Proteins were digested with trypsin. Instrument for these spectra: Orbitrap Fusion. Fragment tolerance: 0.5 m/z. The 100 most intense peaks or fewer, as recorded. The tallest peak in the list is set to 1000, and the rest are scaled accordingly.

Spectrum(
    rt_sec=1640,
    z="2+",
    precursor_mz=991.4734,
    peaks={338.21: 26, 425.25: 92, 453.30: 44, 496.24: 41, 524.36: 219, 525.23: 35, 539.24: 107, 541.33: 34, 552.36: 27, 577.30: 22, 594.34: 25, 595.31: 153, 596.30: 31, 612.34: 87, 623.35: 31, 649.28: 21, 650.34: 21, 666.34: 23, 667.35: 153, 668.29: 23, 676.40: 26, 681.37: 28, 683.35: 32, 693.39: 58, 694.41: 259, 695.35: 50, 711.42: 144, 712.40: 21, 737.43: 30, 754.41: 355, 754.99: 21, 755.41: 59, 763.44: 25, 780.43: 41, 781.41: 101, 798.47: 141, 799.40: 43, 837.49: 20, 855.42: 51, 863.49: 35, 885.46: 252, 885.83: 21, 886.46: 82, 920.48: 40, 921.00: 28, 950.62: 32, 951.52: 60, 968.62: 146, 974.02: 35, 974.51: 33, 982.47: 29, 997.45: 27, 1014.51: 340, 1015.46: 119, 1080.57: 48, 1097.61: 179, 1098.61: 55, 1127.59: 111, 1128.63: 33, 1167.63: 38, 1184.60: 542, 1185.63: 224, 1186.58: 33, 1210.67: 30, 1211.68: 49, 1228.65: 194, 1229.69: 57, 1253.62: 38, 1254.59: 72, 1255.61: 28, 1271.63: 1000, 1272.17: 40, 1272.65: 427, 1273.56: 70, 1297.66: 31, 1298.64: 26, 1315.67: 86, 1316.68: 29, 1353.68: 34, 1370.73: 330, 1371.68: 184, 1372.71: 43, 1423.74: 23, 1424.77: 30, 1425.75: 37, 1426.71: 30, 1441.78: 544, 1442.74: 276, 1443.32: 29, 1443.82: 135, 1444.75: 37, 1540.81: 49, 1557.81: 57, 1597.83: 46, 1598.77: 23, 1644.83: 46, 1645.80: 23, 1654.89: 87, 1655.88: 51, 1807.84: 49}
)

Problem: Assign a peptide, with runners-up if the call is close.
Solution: AANAGGVAVSGLEMSQNSYR (0.99)

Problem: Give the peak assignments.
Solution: [(1271.63, "y11"), (1441.78, "y13"), (1184.60, "y10"), (754.41, "y6"), (1014.51, "y8"), (1370.73, "y12"), (1442.74, "y13 isotope"), (694.41, "b9-17"), (885.46, "y7"), (1185.63, "y10 isotope"), (524.36, "b7-17"), (1228.65, "b14"), (1371.68, "y12 isotope"), (1097.61, "b13"), (667.35, "y5"), (595.31, "b8-17"), (968.62, "b12"), (711.42, "b9"), (798.47, "b10"), (1015.46, "y8 isotope"), (1127.59, "y9"), (539.24, "y4"), (781.41, "b10-17"), (425.25, "y3 or b6-17"), (612.34, "b8"), (1654.89, "y16"), (1315.67, "b15"), (1254.59, "y11-17"), (951.52, "b12-17"), (693.39, "b9-18"), (1557.81, "b17"), (1229.69, "b14 isotope"), (1098.61, "b13 isotope"), (855.42, "b11"), (1655.88, "y16 isotope"), (695.35, "b9-17 isotope"), (1211.68, "b14-17"), (1807.84, "b19"), (1080.57, "b13-17"), (1597.83, "y15"), (1644.83, "b18"), (780.43, "b10-18"), (920.48, "y18^2"), (1253.62, "y11-18"), (1167.63, "y10-17"), (1425.75, "b16-18"), (525.23, "b7-17 isotope"), (863.49, "y17^2"), (1353.68, "y12-17"), (541.33, "b7"), (1128.63, "y9 isotope"), (950.62, "b12-18"), (683.35, "a9"), (1297.66, "b15-18"), (596.30, "b8-17 isotope"), (1210.67, "b14-18"), (737.43, "y6-17"), (1424.77, "y13-17"), (1316.68, "b15 isotope"), (1255.61, "y11-17 isotope"), (997.45, "y8-17"), (338.21, "y2"), (594.34, "b8-18"), (1645.80, "b18 isotope"), (1598.77, "y15 isotope"), (1423.74, "y13-18"), (668.29, "y5 isotope"), (712.40, "b9 isotope"), (650.34, "y5-17"), (649.28, "y5-18"), (837.49, "b11-18")]